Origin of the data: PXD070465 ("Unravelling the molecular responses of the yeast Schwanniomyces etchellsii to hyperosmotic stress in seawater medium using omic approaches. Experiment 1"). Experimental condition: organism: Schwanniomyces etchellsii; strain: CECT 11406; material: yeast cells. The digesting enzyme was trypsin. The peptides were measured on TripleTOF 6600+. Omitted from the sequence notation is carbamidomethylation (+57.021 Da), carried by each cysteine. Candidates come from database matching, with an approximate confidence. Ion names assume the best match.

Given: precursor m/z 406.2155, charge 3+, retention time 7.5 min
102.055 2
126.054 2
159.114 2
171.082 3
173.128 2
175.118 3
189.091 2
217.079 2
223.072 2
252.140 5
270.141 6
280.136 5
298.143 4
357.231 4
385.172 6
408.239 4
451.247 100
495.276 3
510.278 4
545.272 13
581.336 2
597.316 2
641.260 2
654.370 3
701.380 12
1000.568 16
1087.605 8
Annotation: [(175.118, "y1 +R"), (545.272, "y5"), (701.380, "y6 +R"), (451.247, "y8++ +SL"), (1000.568, "y9 +V"), (1087.605, "y10 +S"), (217.079, "b2 +ES"), (298.143, "b3-H2O"), (385.172, "b4-H2O"), (654.370, "b6-H2O"), (102.055, "a1"), (189.091, "a2")]
Plausible peptides:
#1 ESVSLRPGSER [99%]
Mods: none | Chemical formula: C49H85N17O19 | Calculated monoisotopic mass: 1215.6208 Da | Mass error: +3.2 ppm | Intensity explained: 78% | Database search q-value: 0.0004 | Order taken from the database: S4-L5, P7-E10